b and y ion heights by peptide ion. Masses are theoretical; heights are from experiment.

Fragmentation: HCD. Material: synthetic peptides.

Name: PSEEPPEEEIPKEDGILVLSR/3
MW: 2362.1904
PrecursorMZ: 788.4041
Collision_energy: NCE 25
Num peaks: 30
175.119 2 y1
185.092 17 b2
262.151 2 y2
314.135 14 b3
375.235 1 y3
443.177 55 b4
474.303 1 y4
540.230 5 b5
565.332 1 y10(2+)
587.388 3 y5
613.859 30 y11(2+)
670.401 6 y12(2+)
734.922 2 y13(2+)
746.346 2 b13(2+)
757.493 4 y7
766.325 3 b7
799.443 2 y14(2+)
803.860 2 b14(2+)
872.520 3 y8
895.368 3 b8
912.491 10 y16(2+)
961.017 100 y17(2+)
1001.563 3 y9
1024.411 6 b9
1025.539 11 y18(2+)
1051.531 1 b19(2+)
1090.060 14 y19(2+)
1133.576 18 y20(2+)
1137.495 7 b10
1226.710 11 y11

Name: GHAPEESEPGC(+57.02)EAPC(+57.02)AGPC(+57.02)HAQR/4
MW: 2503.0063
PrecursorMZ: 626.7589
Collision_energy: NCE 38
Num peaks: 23
175.119 19 y1
195.088 28 b2
266.125 56 b3
303.178 12 y2
374.215 24 y3
385.171 12 y10(3+)
413.193 13 y7(2+)
448.711 13 y8(2+)
511.274 21 y4
528.727 32 y9(2+)
577.253 100 y10(2+)
612.772 26 y11(2+)
621.263 16 b6
671.304 13 y5
708.295 13 b7
768.357 28 y6
785.819 21 y14(2+)
825.378 44 y7
834.345 14 y15(2+)
837.337 31 b8
896.416 41 y8
1056.446 13 y9
1153.499 64 y10

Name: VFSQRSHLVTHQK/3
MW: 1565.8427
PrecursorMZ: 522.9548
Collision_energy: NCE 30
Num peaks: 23
147.113 9 y1
247.144 14 b2
275.171 9 y2
363.219 3 y6(2+)
412.230 6 y3
421.717 15 b7(2+)
431.748 2 y7(2+)
478.259 10 b8(2+)
513.278 14 y4
527.793 5 b9(2+)
553.315 4 y9(2+)
578.317 3 b10(2+)
612.346 18 y5
617.344 5 y10(2+)
646.847 8 b11(2+)
660.860 100 y11(2+)
710.876 8 b12(2+)
725.430 12 y6
734.394 62 y12(2+)
842.427 10 b7
955.511 4 b8
1054.579 2 b9
1155.627 2 b10

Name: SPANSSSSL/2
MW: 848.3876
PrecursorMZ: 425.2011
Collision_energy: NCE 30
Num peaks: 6
132.102 100 y1
185.092 16 b2
219.134 60 y2
256.129 10 b3
370.172 33 b4
457.204 24 b5

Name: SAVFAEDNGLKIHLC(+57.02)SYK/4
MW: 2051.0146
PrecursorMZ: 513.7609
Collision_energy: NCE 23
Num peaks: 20
147.113 2 y1
159.076 16 b2
258.145 10 b3
405.213 1 b4
444.908 2 y11(3+)
460.737 1 y7(2+)
526.264 7 y13(3+)
549.943 42 y14(3+)
598.966 100 y15(3+)
609.837 2 y10(2+)
623.327 1 b12(2+)
631.989 40 y16(3+)
655.668 1 y17(3+)
666.858 3 y11(2+)
670.323 3 y5
724.372 7 y12(2+)
788.893 14 y13(2+)
807.382 1 y6
824.412 24 y14(2+)
897.946 3 y15(2+)

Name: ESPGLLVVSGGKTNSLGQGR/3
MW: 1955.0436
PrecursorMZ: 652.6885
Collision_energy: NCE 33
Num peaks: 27
175.119 5 y1
217.082 8 b2
232.140 7 y2
360.199 3 y3
417.220 24 y4
480.765 5 y9(2+)
484.240 2 b5
509.275 5 y10(2+)
530.305 11 y5
537.786 20 y11(2+)
581.302 82 y12(2+)
597.324 2 b6
617.337 17 y6
630.836 100 y13(2+)
680.371 85 y14(2+)
731.379 21 y7
736.913 52 y15(2+)
793.455 12 y16(2+)
821.965 26 y17(2+)
832.427 38 y8
870.492 28 y18(2+)
960.522 4 y9
1017.544 6 y10
1074.565 15 y11
1161.597 38 y12
1260.666 16 y13
1359.734 4 y14

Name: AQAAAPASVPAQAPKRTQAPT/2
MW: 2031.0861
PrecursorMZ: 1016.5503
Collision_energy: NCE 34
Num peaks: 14
200.103 29 b2
217.118 14 y2
271.140 41 b3
342.177 35 b4
413.214 12 b5
510.267 12 b6
633.352 17 y12(2+)
682.886 12 y13(2+)
898.510 14 y8
969.548 19 y9
1265.696 100 y12
1364.765 16 y13
1451.797 15 y14
1619.886 55 y16

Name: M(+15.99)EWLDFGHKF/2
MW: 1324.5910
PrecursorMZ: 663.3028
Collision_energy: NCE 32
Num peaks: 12
166.086 100 y1
277.085 59 b2
294.181 47 y2
431.240 20 y3
463.165 71 b3
488.262 17 y4
589.785 20 y9(2+)
635.330 48 y5
750.357 65 y6
863.441 72 y7
1049.520 70 y8
1178.563 15 y9

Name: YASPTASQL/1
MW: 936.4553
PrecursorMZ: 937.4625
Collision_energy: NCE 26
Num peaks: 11
260.160 3 y2
322.140 5 b3
347.193 3 y3
418.230 3 y4
419.193 2 b4
520.240 8 b5
591.277 26 b6
616.330 100 y6
678.309 17 b7
703.362 41 y7
806.368 23 b8

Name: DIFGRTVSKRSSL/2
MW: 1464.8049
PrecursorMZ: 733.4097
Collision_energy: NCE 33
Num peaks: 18
132.102 2 y1
219.134 3 y2
229.118 12 b2
462.267 3 y4
545.820 2 y10(2+)
580.830 20 b10(2+)
589.309 7 b5
590.362 2 y5
619.354 22 y11(2+)
624.346 5 b11(2+)
667.862 13 b12(2+)
675.896 100 y12(2+)
690.357 2 b6
776.462 5 y7
789.425 3 b7
876.457 3 b8
877.510 12 y8
1004.552 3 b9

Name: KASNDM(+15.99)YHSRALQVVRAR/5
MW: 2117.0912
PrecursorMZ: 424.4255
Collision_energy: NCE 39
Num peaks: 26
175.119 48 y1
200.139 7 b2
201.632 2 y3(2+)
246.156 15 y2
251.166 2 y4(2+)
287.171 6 b3
300.701 6 y5(2+)
356.896 9 y9(3+)
364.730 13 y6(2+)
385.907 51 y10(3+)
401.214 6 b4
402.257 3 y3
421.272 9 y7(2+)
431.593 100 y11(3+)
456.791 26 y8(2+)
485.948 75 y12(3+)
501.326 10 y4
516.241 17 b5
534.841 3 y9(2+)
534.960 6 y13(3+)
572.954 5 b15(3+)
573.302 5 y14(3+)
578.357 16 y10(2+)
600.394 7 y5
646.887 11 y11(2+)
728.418 7 y12(2+)

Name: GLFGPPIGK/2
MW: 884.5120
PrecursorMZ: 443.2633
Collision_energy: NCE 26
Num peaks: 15
147.113 1 y1
171.113 22 b2
204.134 8 y2
256.166 23 y5(2+)
284.676 1 y6(2+)
317.218 1 y3
318.181 5 b3
358.211 34 y7(2+)
375.203 4 b4
414.271 8 y4
414.753 1 y8(2+)
511.324 64 y5
568.345 90 y6
682.392 1 b7
715.414 100 y7